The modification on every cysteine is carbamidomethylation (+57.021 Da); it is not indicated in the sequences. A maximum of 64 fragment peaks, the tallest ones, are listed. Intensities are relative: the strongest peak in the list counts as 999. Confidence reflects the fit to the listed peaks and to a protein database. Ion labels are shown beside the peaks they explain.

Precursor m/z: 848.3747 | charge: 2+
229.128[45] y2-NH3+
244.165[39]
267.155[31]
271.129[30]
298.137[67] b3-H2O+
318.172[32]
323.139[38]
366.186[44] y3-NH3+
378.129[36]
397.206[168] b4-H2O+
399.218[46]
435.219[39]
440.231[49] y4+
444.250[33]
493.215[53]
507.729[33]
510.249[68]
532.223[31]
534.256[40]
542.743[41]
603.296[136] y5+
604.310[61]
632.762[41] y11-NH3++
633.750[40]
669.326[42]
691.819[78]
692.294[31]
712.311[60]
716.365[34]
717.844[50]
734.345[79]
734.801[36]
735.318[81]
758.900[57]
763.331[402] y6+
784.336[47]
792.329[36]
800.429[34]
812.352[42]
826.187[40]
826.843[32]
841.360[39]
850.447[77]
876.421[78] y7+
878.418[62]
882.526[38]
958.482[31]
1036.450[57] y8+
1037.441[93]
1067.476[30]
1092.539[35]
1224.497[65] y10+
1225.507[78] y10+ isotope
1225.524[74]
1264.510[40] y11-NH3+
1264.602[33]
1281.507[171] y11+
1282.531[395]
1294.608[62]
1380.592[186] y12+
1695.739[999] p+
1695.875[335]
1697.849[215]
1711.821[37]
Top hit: DISVGGMCICYGHAR (99%)
Molecular formula: C69H110N22O22S3; Error: +1.3 ppm; Matched intensity: 46%; Bonds covered: 8 of 14; From protein: Laminin subunit alpha-2 (Lama2, Q60675); Protein's organism: Mus musculus

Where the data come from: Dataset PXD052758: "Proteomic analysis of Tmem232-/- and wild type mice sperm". Organism(s): Mus musculus. Sample details: material: sperm from caudal epididymis; time: 8 weeks old; multiplexed genotypes: Tmem232 knockout and wild type. Digestion was done with trypsin. The experiment used timsTOF Pro as its mass spectrometer. Fragments with a clear isotope pattern were recalculated as singly charged ions.